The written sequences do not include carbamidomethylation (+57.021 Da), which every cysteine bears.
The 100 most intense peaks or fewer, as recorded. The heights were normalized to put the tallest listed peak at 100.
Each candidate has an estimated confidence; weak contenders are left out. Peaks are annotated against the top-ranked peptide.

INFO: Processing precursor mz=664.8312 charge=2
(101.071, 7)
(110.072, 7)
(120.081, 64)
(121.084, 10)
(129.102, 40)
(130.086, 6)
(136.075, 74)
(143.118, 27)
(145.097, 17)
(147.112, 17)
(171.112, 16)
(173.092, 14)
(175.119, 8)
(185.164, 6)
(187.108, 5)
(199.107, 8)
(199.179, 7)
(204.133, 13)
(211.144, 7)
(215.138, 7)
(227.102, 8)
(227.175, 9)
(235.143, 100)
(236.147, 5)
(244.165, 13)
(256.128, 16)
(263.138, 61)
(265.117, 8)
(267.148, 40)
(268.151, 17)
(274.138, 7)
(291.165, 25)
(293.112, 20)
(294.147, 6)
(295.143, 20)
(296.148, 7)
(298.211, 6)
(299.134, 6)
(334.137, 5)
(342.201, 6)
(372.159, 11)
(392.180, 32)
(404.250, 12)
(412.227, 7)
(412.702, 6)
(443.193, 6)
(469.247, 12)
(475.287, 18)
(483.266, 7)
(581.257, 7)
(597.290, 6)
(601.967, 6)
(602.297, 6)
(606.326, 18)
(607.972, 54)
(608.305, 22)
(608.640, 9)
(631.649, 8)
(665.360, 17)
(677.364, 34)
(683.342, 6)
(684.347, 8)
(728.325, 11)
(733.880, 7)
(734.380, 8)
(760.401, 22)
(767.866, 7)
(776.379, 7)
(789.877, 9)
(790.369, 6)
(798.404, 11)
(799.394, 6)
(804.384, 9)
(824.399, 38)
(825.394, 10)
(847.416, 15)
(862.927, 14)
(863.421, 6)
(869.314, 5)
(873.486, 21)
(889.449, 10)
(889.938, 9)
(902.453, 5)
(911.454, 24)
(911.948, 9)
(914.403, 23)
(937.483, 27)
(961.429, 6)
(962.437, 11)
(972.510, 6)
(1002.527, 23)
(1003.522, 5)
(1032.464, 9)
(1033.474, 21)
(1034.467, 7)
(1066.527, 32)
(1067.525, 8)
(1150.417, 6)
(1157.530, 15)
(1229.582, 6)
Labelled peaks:
235.143	a2
136.075	imm Y
263.138	b2
129.102	y1-H2O
824.399	y8
677.364	y7
1066.527	y10
392.180	b3
937.483	y9
291.165	y3
1002.527	y10-CH4SO
760.401	y8-CH4SO
873.486	y9-CH4SO
475.287	y5
606.326	y6
147.112	y1
204.133	y2
469.247	y9²⁺
404.250	y4
1067.525	y10 13C
274.138	y3-NH3
412.702	y8²⁺
1229.582	y11
130.086	y1-NH3
1003.522	y10-CH4SO 13C
187.108	y2-NH3
236.147	a2 13C
Match: VYEIM(ox)AMALSGK
Estimated probability: 99%
Precursor error: -2.8 ppm
Neutral mass: 1327.648 Da
Likely interfering peptide: TAGSVWFSSEMK [z=2] - b2 173.092, y5 581.257, y6 728.325, y7 914.403, y10 1157.530

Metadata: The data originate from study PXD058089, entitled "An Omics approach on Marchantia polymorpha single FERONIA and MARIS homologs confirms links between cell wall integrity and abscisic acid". Sample species: Marchantia polymorpha. Experimental condition: run type: fraction series; material: thallus with rhizoids; pooled conditions: Tak-1, Tak-2, Mpfer-1, Mpmri-1; extract: strong cation exchange fractionation; fraction: SCX fraction 7. Protease used: trypsin. The spectra come from Q Exactive Plus, and fragmentation was by HCD.